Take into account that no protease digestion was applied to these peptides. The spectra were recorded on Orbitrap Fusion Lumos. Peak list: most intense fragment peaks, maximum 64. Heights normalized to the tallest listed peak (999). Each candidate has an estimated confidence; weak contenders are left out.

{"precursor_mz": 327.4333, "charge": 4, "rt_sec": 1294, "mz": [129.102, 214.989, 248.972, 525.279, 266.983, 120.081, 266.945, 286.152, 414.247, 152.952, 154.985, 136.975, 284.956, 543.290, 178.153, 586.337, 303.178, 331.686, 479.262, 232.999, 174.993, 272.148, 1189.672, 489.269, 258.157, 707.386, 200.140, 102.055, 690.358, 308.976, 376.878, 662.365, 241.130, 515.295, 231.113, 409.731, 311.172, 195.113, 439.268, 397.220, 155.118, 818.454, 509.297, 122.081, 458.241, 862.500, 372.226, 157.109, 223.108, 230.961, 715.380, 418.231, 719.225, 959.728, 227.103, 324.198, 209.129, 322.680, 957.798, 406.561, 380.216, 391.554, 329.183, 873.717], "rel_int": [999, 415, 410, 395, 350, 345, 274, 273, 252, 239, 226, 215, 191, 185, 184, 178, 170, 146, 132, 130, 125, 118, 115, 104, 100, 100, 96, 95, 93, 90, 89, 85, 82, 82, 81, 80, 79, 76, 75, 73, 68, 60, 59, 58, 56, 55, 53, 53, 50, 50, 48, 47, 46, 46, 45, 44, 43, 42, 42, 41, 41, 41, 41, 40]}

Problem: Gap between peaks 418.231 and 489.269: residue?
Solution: The separation is 71.038, consistent with alanine (A) at residue mass 71.037.

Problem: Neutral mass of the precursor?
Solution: The value is 1305.704 Da, the product of (m/z − 1.00728) and 4.

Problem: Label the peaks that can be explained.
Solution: 418.231 y4, 489.269 y5, 286.152 b2, 414.247 b3, 543.290 b4, 272.148 b4^2+, 690.358 b5, 818.454 b6, 409.731 b6^2+, 509.297 b8^2+, 406.561 b10^3+, 397.220 b3-NH3, 525.279 b4-H2O, 258.157 a2, 515.295 a4, 662.365 a5, 311.172 internal AKE-H2O, 329.183 internal AKE, 102.055 immonium E, 120.081 immonium F

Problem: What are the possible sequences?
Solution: {"REKEFKAKEAA": "99%"}

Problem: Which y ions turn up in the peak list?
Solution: y4 and y5.

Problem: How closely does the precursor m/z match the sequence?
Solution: Calculated m/z: 327.4333; error: 0.0 ppm.

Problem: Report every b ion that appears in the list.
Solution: b2, b3, b4, b5, b6, b8 and b10.